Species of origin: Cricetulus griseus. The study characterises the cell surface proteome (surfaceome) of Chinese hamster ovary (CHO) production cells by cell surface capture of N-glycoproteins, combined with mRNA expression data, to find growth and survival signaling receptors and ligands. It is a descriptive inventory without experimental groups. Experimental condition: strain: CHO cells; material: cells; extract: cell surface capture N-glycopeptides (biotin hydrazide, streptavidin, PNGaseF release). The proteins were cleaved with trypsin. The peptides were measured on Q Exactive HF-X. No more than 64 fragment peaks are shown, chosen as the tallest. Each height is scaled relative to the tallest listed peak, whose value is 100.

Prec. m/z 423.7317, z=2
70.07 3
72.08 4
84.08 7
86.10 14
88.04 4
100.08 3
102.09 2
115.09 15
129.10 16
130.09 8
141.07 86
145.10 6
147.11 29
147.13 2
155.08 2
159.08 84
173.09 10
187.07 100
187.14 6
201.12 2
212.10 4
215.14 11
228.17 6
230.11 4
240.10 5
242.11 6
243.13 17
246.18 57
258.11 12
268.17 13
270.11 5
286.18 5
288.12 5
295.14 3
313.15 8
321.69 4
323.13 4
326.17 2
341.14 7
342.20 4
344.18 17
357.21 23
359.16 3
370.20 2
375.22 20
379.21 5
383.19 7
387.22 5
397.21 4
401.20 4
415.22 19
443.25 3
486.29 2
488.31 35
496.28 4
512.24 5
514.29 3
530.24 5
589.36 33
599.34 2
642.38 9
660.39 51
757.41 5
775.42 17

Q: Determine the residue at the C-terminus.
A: Lysine (K).

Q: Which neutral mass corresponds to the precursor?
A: 845.449 Da, where the mass equals 2 times (m/z − 1.00728).

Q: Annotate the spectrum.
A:
- 147.11: y1+ +K
- 246.18: y2+ +V
- 375.22: y3+ +E
- 488.31: y4+ +I
- 589.36: y5+ +T
- 660.39: y6+ +A
- 775.42: y7+ +N[Deamidated]
- 187.07: b2+ +AN[Deamidated]
- 258.11: b3+ +A
- 359.16: b4+ +T
- 129.10: y1-H2O+
- 130.09: y1-NH3+
- 228.17: y2-H2O+
- 357.21: y3-H2O+
- 286.18: y5-H2O++
- 642.38: y6-H2O+
- 321.69: y6-H2O++
- 757.41: y7-H2O+
- 379.21: y7-H2O++
- 240.10: b3-H2O+
- 341.14: b4-H2O+
- 159.08: a2+
- 230.11: a3+
- 415.22: precursor-NH3++
- 145.10: internal-AT-CO
- 155.08: internal-AT-H2O
- 173.09: internal-AT
- 187.14: internal-TI-CO
- 215.14: internal-TI
- 243.13: internal-IE
- 270.11: internal-N[Deamidated]AT-H2O
- 288.12: internal-N[Deamidated]AT
- 326.17: internal-TIE-H2O
- 342.20: internal-IEV
- 344.18: internal-TIE
- 401.20: internal-N[Deamidated]ATI
- 443.25: internal-TIEV
- 72.08: imm(V)
- 84.08: imm(K-NH3)
- 86.10: imm(L/I)

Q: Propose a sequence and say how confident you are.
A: AN[Deamidated]ATIEVK [99%]

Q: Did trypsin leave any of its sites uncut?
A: No.

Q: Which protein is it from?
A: Neuroplastin (Nptn, A0A8C2M5G9), residues 227 to 234; number of other genes with the same peptide: 1.

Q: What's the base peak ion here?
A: The peak at m/z 187.07 is b2+: the first 2 residues (AN), charge 1+.